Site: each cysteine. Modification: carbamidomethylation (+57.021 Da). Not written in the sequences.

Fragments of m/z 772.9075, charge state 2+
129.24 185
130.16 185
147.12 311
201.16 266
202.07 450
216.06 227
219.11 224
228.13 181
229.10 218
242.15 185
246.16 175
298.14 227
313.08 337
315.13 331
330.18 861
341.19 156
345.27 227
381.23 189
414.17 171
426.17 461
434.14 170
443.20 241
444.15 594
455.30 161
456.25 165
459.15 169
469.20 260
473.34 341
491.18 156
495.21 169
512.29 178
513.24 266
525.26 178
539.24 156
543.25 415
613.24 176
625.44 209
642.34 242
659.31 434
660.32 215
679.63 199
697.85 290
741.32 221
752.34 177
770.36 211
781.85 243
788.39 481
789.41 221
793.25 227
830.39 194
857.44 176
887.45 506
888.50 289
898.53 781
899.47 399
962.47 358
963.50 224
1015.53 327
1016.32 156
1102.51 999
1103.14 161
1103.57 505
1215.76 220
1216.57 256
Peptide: SNQLSQVEWQVVK (prob. 0.99)
Modified residues: none; Theoretical neutral mass: 1543.7995 Da; Explained intensity: 51%; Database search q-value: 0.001; Precursor neutral mass: 1543.800 Da; Cleavage: one end was not made by the enzyme; Stretches of unproven order: S1-N2
Fragment ions:
  147.12 y1
  202.07 b2
  228.13 y2-H2O
  229.10 y2-NH3
  246.16 y2
  313.08 b3-NH3
  330.18 b3
  345.27 y3
  426.17 b4-NH3
  443.20 b4
  444.15 y7^2+
  455.30 y4-H2O
  456.25 y4-NH3
  473.34 y4
  512.29 b5-H2O
  513.24 b5-NH3
  642.34 y5-NH3
  659.31 y5
  660.32 y5 iso1
  770.36 y6-H2O
  788.39 y6
  789.41 y6 iso1
  887.45 y7
  888.50 y7 iso1
  1015.53 y8
  1102.51 y9
  1215.76 y10

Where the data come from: Species of origin: Trichodesmium erythraeum IMS101. Experimental condition: strain: IMS101. Protein cleavage by trypsin. Instrument = Orbitrap Fusion. Expect fragment mass errors of up to 0.5 m/z.